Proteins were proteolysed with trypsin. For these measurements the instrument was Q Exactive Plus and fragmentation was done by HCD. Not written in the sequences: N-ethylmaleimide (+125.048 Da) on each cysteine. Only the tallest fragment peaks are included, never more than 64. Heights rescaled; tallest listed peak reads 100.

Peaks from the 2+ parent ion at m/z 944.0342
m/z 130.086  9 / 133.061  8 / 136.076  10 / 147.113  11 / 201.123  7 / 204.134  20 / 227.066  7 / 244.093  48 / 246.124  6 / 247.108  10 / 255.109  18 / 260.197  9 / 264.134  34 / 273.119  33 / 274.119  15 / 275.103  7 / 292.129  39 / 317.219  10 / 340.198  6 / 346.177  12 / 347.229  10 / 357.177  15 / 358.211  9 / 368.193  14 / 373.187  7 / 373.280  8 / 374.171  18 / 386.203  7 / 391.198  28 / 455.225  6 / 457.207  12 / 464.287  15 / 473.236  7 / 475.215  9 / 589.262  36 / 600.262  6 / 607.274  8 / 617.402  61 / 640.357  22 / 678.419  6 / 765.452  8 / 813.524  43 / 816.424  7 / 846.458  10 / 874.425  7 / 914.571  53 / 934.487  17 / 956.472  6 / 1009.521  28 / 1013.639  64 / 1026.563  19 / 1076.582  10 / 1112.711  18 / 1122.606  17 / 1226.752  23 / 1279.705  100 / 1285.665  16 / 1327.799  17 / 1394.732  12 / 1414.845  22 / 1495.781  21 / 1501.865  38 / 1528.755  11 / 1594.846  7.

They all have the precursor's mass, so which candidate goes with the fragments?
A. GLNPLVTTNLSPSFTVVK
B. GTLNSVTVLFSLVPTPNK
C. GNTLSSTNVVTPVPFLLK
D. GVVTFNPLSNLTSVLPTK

Best fit: C
Matched b and y fragment ions: 1 for A, 6 for B, 15 for C and 1 for D.

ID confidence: 0.99
Explained peaks: y1 147.113, y2 260.197, y3 373.280, y5 617.402, y7 813.524, y8 914.571, y9 1013.639, y10 1112.711, y11 1226.752, y12 1327.799, y14 1501.865, b3 273.119, b4 386.203, b5 473.236, b9 874.425, y1-NH3 130.086, b3-H2O 255.109, b4-H2O 368.193, b5-H2O 455.225, b10-NH3 956.472, a4 358.211